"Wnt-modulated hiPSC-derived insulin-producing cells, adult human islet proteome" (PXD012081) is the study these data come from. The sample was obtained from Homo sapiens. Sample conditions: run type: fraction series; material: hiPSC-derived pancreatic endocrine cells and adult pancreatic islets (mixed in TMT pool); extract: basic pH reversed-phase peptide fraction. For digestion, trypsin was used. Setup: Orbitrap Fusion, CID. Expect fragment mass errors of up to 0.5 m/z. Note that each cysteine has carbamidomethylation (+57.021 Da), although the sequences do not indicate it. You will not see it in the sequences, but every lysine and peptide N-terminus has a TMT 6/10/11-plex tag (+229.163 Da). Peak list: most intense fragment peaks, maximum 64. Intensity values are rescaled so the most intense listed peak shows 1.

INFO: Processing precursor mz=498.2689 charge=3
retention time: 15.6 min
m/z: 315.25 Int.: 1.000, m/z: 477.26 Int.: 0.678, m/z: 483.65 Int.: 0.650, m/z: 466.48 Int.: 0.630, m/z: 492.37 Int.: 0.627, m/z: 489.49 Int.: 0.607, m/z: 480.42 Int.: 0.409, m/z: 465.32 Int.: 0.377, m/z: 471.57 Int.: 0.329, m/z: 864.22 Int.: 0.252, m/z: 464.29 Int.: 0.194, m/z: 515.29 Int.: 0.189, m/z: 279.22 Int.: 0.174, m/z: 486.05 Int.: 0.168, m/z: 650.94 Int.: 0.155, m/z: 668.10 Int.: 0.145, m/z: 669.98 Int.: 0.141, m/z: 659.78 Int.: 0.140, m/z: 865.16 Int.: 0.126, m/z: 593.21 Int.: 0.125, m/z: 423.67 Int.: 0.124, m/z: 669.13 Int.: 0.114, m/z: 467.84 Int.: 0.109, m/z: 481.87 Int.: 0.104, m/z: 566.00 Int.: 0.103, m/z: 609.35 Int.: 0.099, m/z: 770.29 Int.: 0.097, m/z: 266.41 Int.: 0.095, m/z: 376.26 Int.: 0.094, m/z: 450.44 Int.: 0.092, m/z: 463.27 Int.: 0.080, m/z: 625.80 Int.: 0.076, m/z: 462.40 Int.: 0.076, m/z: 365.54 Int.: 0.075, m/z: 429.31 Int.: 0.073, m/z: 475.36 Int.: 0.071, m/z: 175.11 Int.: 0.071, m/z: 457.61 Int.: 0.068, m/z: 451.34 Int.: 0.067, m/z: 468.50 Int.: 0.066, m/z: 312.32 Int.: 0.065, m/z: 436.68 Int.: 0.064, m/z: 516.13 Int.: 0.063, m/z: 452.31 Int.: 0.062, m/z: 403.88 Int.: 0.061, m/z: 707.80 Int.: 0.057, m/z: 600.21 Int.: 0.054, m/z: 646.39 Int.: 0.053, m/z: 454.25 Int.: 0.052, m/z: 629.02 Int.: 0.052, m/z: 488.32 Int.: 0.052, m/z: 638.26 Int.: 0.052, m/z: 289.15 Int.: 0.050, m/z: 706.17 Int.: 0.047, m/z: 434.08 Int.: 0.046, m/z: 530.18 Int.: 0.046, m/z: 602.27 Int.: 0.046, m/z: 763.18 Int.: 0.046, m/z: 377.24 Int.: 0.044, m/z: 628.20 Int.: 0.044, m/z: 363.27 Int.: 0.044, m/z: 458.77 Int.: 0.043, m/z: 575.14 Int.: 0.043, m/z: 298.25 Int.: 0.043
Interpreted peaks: 315.25 b4++, 492.37 parent-H2O+++, 864.22 y8, 464.29 y4, 515.29 b8++, 650.94 b11-H2O++, 659.78 b11++, 865.16 y8 isotope, 593.21 y5, 423.67 y8-H2O++, 566.00 b9++, 609.35 b10++, 175.11 y1, 706.17 y6, 363.27 y3
Possible peptides:
1. GRADTGLETSTR | 99%
PTMs: only the fixed ones; Molecular formula: C57[13C]4H106N19[15N]O23; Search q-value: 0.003; Source protein: Double-strand break repair protein MRE11 (MRE11, P49959); Location: 593-604; Protein's organism: Homo sapiens